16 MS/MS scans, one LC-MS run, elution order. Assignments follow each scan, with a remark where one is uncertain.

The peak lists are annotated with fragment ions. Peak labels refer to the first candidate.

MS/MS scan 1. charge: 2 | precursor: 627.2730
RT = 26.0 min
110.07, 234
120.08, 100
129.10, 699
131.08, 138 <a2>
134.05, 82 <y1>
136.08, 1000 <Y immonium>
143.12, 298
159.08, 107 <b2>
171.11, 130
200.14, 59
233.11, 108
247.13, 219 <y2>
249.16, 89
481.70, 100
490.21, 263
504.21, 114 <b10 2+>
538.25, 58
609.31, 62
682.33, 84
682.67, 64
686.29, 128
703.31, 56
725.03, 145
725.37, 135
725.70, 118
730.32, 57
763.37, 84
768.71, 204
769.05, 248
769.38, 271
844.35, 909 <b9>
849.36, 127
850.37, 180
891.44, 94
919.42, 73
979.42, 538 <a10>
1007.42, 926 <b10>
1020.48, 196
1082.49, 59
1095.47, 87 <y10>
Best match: SAGGRDEGNYLD
Posterior probability: 90%
Close rivals: none close
Share of listed intensity explained: 48%
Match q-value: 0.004

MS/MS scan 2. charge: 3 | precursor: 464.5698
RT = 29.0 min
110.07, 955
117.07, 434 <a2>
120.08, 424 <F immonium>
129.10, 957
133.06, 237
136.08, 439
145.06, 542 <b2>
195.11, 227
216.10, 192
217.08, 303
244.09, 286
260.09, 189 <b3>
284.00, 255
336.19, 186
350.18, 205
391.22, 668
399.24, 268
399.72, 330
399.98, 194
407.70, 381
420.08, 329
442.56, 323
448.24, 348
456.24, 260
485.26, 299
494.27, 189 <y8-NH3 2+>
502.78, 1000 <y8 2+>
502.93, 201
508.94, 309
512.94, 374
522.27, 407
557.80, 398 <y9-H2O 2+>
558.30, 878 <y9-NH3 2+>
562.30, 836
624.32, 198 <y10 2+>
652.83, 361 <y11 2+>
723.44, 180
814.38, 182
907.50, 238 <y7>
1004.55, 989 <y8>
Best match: SGDQPTIRKENF
Posterior probability: 90%
Close rivals: none close
Share of listed intensity explained: 37%
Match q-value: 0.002

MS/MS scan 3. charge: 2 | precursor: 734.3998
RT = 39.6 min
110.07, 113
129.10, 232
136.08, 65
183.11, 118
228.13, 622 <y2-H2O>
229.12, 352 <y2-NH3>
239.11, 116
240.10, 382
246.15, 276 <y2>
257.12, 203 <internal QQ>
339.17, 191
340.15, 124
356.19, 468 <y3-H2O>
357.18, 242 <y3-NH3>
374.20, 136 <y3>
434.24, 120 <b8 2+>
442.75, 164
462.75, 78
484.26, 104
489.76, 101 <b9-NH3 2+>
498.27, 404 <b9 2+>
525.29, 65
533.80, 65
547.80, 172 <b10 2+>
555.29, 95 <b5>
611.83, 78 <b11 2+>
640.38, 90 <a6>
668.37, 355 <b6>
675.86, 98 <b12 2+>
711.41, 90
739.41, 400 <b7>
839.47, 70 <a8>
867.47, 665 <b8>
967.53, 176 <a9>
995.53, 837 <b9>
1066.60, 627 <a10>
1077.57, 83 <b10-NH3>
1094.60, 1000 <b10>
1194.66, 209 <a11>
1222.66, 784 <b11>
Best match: APTRELAQQVQQV
Posterior probability: 99%
Close rivals: none close
Share of listed intensity explained: 82%
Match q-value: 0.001

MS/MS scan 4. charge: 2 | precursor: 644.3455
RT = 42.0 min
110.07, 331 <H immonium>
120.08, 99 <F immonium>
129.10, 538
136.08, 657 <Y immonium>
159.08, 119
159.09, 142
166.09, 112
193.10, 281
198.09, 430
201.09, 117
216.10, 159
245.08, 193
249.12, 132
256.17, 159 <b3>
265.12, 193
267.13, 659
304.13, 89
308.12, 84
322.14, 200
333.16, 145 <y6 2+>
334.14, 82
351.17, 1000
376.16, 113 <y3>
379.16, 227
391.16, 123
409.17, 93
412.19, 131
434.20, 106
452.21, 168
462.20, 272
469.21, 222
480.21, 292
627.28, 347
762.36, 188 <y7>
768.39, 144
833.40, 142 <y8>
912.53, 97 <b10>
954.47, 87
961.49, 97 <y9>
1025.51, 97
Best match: AALAKAPFAAHGY
Posterior probability: 99%
Close rivals: none close
Share of listed intensity explained: 23%
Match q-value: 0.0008

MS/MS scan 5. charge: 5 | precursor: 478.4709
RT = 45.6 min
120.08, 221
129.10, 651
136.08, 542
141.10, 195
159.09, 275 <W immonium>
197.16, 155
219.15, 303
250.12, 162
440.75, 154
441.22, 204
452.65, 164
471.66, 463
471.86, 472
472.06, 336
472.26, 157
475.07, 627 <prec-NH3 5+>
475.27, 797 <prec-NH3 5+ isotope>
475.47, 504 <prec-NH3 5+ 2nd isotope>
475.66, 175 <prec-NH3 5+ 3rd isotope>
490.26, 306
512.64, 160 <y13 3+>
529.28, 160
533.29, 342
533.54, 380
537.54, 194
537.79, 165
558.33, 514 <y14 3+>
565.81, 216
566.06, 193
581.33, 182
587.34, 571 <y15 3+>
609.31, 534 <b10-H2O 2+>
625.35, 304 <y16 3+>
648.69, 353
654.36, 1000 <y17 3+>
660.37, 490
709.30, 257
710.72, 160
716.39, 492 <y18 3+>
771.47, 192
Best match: KLWSNSHRPELVRPALERSL
Posterior probability: 90%
Close rivals: none close
Share of listed intensity explained: 43%
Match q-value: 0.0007

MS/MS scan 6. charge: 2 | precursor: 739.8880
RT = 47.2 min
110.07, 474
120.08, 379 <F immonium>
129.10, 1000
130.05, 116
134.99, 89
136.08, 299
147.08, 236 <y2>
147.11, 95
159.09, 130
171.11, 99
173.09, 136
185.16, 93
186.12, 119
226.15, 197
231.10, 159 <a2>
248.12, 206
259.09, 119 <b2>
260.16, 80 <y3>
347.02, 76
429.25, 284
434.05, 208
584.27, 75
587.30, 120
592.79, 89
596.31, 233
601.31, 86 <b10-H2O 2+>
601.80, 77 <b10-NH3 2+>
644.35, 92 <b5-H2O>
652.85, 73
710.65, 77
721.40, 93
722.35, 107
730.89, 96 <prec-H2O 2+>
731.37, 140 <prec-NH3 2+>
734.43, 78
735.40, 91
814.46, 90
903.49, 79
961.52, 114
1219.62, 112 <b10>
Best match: EEFKKLNCQVIGA
Posterior probability: 90%
Close rivals: none close
Share of listed intensity explained: 24%
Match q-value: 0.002

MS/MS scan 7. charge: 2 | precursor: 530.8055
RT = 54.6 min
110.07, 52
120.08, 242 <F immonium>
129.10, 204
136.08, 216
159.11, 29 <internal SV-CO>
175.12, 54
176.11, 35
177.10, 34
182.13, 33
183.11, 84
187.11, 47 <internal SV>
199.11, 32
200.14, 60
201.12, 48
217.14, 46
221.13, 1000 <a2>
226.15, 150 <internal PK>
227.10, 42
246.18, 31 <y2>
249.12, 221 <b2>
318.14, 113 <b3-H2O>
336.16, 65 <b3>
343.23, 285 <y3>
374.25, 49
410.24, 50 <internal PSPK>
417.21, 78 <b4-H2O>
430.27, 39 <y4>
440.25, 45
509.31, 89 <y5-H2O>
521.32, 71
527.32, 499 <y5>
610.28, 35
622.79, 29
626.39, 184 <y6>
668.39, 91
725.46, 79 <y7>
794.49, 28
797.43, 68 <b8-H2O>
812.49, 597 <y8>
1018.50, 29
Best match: TFSVVPSPKV
Posterior probability: 99%
Close rivals: none close
Share of listed intensity explained: 75%
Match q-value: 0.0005

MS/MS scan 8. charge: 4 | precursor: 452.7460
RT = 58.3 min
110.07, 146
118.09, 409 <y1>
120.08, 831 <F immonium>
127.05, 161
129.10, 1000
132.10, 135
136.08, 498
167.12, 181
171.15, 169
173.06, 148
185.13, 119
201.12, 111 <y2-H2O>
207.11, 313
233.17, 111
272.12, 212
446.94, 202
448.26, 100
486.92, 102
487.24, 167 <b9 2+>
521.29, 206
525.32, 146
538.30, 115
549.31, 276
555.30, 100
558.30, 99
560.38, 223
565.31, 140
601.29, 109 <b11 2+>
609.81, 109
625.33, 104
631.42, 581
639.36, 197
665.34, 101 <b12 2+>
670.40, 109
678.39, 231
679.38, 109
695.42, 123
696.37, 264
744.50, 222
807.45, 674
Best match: AGEKKWGTDEVKFLTV
Posterior probability: 90%
Close rivals: none close
Share of listed intensity explained: 18%
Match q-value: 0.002

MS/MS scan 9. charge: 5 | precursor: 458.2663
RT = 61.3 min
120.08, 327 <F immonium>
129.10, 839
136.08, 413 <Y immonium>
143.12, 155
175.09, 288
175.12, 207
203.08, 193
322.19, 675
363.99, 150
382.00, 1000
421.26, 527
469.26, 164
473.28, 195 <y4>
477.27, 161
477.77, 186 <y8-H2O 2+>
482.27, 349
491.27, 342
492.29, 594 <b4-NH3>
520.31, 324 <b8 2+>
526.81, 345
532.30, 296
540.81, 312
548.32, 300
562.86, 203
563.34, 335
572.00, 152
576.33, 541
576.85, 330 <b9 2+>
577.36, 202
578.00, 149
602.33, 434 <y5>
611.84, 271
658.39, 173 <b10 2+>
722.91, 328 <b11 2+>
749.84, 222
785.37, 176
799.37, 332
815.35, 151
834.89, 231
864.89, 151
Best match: (pyro)-QRLKFRLNLYELKEGRQI
Posterior probability: 90%
Close rivals: none close
Share of listed intensity explained: 26%
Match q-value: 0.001

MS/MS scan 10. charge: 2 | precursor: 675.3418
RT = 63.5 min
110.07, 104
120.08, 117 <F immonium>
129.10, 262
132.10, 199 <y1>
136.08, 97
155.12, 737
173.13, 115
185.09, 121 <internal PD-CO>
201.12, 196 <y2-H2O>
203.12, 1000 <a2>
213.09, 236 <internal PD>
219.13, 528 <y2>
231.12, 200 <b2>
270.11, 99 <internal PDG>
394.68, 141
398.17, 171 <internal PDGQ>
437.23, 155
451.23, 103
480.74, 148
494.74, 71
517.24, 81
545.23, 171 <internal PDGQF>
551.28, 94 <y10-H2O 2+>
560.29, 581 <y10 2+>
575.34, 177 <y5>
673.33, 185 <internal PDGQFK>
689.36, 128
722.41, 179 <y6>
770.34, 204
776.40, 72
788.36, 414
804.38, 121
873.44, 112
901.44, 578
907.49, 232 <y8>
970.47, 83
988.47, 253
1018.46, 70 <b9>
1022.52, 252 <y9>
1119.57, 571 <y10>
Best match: VMPDGQFKDISL
Posterior probability: 99%
Close rivals: none close
Share of listed intensity explained: 57%
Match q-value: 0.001

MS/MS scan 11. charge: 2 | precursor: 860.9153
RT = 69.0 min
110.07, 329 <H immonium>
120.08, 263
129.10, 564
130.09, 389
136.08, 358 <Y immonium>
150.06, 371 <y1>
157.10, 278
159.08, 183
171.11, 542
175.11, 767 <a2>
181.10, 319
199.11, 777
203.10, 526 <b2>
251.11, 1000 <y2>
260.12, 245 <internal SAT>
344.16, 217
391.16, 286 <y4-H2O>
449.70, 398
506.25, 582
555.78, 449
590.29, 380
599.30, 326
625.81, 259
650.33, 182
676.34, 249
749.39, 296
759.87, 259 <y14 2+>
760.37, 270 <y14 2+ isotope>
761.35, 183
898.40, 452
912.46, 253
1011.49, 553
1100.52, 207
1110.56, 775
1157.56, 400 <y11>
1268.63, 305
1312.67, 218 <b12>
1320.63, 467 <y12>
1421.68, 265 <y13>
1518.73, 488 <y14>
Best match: TTPTYGDLNHLVSATM
Posterior probability: 99%
Close rivals: none close
Share of listed intensity explained: 40%
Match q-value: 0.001

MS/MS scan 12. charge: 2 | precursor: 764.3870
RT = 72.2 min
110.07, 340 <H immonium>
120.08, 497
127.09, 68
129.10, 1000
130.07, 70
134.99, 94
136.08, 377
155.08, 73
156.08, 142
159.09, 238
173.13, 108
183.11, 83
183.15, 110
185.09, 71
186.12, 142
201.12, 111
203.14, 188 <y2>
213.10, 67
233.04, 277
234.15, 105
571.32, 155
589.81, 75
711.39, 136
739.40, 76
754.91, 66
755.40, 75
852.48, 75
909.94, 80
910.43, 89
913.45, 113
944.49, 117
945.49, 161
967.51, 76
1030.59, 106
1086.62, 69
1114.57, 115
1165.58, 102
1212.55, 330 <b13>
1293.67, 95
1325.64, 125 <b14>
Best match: AMEAIGHAGTCLGILA
Posterior probability: 60%
Close rivals: other, 40%

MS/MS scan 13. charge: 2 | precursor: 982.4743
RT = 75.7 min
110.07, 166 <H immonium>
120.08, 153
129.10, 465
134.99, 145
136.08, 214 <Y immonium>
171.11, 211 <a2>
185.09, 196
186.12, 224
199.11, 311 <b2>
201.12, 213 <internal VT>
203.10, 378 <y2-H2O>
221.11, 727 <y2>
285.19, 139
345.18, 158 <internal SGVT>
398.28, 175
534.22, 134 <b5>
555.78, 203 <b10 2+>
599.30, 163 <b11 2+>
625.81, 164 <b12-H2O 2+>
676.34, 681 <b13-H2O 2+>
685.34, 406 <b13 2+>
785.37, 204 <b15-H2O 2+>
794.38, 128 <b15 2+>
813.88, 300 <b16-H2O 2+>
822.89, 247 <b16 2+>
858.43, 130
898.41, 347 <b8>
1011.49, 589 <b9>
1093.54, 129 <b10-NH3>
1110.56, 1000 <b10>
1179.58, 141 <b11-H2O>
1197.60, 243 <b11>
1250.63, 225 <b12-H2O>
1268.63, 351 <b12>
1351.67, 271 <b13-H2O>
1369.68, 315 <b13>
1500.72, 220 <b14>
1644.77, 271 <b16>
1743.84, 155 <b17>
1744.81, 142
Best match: PTYGDLNHLVSATMSGVTT
Posterior probability: 99%
Close rivals: none close
Share of listed intensity explained: 84%
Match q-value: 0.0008

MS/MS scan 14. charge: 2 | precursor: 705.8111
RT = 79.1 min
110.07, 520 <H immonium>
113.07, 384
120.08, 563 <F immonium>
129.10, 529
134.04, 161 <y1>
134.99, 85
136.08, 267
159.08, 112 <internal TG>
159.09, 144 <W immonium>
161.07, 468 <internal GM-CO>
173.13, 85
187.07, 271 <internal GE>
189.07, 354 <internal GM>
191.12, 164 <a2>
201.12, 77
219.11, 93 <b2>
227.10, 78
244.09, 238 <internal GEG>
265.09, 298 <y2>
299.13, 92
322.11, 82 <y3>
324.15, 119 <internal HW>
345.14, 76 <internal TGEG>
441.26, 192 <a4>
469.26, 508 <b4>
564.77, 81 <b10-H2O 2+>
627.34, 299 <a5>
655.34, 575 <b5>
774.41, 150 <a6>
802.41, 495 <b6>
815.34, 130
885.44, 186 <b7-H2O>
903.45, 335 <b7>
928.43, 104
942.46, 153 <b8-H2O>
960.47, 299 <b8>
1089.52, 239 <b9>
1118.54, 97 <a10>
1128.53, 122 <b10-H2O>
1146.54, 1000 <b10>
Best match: AFLHWFTGEGMD
Posterior probability: 99%
Close rivals: none close
Share of listed intensity explained: 82%
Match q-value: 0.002

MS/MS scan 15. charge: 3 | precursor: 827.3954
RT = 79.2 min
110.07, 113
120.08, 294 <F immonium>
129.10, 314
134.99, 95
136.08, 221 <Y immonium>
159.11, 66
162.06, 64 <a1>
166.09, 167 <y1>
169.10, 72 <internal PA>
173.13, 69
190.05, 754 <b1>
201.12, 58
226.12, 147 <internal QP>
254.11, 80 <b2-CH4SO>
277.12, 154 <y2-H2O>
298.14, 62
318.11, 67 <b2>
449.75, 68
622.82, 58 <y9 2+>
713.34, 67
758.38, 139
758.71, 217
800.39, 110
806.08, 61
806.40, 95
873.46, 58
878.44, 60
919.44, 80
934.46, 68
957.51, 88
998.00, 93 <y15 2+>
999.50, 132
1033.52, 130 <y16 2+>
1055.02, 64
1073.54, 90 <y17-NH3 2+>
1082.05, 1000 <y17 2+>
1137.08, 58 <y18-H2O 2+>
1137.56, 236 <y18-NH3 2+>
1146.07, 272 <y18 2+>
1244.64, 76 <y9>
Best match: (ac)-M(ox)QPASAKWYDRRDYVFIEF
Posterior probability: 90%
Close rivals: none close
Share of listed intensity explained: 66%
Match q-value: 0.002

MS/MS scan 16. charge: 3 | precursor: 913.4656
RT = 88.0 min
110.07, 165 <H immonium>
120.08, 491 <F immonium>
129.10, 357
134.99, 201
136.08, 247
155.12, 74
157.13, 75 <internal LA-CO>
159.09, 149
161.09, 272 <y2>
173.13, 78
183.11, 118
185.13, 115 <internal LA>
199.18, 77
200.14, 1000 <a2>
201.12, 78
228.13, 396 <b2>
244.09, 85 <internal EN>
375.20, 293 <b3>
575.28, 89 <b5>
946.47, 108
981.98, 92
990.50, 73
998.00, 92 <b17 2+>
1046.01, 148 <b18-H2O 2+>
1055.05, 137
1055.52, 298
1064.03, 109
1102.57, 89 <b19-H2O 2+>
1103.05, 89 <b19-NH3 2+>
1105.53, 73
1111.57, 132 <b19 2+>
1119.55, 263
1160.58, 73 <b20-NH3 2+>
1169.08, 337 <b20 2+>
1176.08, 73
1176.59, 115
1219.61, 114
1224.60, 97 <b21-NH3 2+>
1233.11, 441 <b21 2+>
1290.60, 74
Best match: NLFAEIIEEHLANRSQENIDQLAA
Posterior probability: 90%
Close rivals: none close
Share of listed intensity explained: 61%
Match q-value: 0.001

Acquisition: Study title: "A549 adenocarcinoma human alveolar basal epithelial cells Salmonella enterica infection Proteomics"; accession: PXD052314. Species in the dataset: Escherichia coli and Homo sapiens. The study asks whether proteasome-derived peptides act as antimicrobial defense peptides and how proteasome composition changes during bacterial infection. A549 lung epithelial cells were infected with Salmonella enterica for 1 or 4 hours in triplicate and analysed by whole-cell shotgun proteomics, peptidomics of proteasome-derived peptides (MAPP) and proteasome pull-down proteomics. Sample details: strain: A549; material: cells. A protease was not used on the sample before the peptides were measured. Acquisition: HCD on Orbitrap Exploris 480.